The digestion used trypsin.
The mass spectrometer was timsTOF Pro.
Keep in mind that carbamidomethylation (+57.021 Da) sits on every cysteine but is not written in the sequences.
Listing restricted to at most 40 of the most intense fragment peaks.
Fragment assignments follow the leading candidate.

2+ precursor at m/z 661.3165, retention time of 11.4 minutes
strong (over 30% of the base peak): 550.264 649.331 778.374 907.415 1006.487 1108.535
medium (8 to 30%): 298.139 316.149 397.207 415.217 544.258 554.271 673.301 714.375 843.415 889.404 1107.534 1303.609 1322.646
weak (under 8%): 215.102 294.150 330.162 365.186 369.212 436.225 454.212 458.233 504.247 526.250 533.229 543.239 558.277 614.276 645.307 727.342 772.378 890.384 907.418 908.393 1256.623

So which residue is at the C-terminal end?
Residue: lysine (K).

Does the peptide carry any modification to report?
Yes. Reportable: oxidation on M11.

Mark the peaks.
y2 +M[Oxidation]K 294.150, y3 +A 365.186, y4 +A 436.225, y5 +N 550.264, y6 +V 649.331, y7 +E 778.374, y8 +E 907.418, y8++ 454.212, y9 +V 1006.487, y10 +T 1107.534, y10++ 554.271, b2 +DV 215.102, b3 +T 316.149, b4 +V 415.217, b5 +E 544.258, b6 +E 673.301, b7 +V 772.378, y7-CH4SO 714.375, y8-CH4SO 843.415, y8-H2O 889.404, y8-NH3 890.384, b3-H2O 298.139, b4-H2O 397.207, b5-H2O 526.250, a6 645.307, int. TVE 330.162

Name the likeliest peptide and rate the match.
DVTVEEVNAAM[Oxidation]K
Match confidence: very strong